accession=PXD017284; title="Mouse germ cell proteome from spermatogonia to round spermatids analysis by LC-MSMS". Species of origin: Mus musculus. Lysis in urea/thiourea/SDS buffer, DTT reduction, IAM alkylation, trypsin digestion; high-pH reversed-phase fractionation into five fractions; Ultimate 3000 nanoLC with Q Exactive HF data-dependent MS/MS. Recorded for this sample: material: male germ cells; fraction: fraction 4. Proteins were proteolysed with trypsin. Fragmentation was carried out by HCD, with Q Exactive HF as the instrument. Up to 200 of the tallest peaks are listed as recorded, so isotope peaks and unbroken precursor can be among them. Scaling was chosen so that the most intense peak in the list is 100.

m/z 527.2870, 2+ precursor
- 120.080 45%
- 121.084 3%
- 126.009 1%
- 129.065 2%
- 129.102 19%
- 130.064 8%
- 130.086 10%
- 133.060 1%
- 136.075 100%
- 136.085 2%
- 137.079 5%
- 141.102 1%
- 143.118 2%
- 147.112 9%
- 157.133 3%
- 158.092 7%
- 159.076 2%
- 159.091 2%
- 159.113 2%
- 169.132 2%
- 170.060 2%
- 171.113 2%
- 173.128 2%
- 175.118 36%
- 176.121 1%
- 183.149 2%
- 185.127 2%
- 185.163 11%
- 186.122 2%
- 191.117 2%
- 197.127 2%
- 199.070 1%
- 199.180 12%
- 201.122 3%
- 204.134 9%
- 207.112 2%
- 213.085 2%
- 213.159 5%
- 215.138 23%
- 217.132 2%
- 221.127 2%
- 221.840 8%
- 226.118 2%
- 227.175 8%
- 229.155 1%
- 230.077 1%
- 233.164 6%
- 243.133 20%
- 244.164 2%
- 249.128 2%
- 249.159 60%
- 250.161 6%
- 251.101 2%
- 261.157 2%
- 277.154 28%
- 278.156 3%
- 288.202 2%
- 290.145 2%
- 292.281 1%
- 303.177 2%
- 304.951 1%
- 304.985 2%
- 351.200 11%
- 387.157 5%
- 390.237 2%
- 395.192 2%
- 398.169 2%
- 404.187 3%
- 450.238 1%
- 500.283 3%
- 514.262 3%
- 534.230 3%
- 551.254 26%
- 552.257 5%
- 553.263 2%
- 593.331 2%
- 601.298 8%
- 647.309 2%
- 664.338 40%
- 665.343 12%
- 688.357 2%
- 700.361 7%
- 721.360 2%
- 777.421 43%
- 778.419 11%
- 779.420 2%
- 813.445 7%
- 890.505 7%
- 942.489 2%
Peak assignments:
175.118 → y1 +R
290.145 → y2 +D
404.187 → y3 +N
551.254 → y4 +F
664.338 → y5 +L
777.421 → y6 +I
890.505 → y7 +L
277.154 → b2 +YL
390.237 → b3 +I
158.092 → y1-NH3
387.157 → y3-NH3
534.230 → y4-NH3
647.309 → y5-NH3
249.159 → a2
199.180 → internal-LI-CO
227.175 → internal-LI
230.077 → internal-ND
233.164 → internal-LF-CO
261.157 → internal-LF
120.080 → F immonium
136.075 → Y immonium
121.084 → F immonium 13C
137.079 → Y immonium 13C
176.121 → y1 13C
250.161 → a2 13C
278.156 → b2 13C
552.257 → y4 13C
553.263 → y4 13C2
665.343 → y5 13C
778.419 → y6 13C
779.420 → y6 13C2
Assignment: YLILFNDR - 0.99
Modifications: none | Elemental formula: C50H76N12O13 | Calculated monoisotopic mass: 1052.5655 Da | Matched intensity: 67% | From protein: FYVE, RhoGEF and PH domain-containing protein 1 (Fgd1, P52734) | Residues: 610-617